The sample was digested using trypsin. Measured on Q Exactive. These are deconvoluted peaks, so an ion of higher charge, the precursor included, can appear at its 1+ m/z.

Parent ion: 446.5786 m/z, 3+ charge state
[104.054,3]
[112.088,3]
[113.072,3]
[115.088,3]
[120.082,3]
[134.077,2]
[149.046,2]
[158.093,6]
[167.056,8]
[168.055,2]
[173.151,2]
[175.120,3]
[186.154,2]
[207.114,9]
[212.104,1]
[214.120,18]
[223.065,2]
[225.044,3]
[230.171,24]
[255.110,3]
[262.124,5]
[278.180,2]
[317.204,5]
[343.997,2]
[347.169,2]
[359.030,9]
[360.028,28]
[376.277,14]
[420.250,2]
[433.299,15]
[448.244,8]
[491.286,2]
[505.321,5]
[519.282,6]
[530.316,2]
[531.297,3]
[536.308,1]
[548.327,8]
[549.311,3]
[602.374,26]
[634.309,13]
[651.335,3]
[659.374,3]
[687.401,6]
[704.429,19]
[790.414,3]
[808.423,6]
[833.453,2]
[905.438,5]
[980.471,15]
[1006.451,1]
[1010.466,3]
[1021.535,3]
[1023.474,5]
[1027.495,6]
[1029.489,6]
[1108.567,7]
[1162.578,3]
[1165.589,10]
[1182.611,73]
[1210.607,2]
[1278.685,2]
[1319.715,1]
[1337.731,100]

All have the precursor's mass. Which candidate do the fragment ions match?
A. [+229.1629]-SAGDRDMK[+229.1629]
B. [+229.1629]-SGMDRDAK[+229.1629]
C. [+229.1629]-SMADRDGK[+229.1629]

Answer: C
b and y ions matched in the spectrum: 3 for A, 4 for B and 11 for C.

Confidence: 0.99
Peak annotations:
mz,ion
376.28,y1
433.30,y2
548.33,y3
704.43,y4
1021.54,y7
317.20,b1
448.24,b2
519.28,b3
634.31,b4
790.41,b5
905.44,b6
530.32,y3-H2O
531.30,y3-NH3
687.40,y4-NH3
420.25,a2
491.29,a3
1337.73,precursor
104.05,imm. M
112.09,imm. R-NH3
230.17,intact tag